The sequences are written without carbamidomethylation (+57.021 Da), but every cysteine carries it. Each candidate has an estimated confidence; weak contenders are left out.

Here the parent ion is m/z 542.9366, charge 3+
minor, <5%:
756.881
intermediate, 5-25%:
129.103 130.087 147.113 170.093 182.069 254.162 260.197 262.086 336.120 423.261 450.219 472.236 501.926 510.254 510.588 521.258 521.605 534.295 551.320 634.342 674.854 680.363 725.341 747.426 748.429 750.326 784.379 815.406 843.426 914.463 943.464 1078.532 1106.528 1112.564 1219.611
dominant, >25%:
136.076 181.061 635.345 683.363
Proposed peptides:
1) NM(ox)PRPTAYEQYLK, 0.99
Elemental formula: C72H111N19O22S; Error: +0.5 ppm; Precursor neutral mass: 1625.788 Da; Order taken from the database: P3-R4, P5-T6
What each peak is: 129.103 -> y1-H2O, 130.087 -> y1-NH3, 136.076 -> immonium Y, 147.113 -> y1, 254.162 -> int. PR, 260.197 -> y2, 262.086 -> b2, 423.261 -> y3, 521.605 -> precursor-CH4SO(3+), 534.295 -> y4-NH3, 551.320 -> y4, 674.854 -> y11-NH3(2+), 680.363 -> y5, 683.363 -> y11(2+), 756.881 -> y12(2+), 784.379 -> b7, 843.426 -> y6, 914.463 -> y7, 1112.564 -> y9

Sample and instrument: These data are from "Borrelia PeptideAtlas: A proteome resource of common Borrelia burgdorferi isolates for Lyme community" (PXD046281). Derived from Borreliella burgdorferi. Conditions of this sample: run type: fraction series; strain: B31-5A4; extract: total proteome, high pH reversed-phase fractionation; fraction: fraction 7.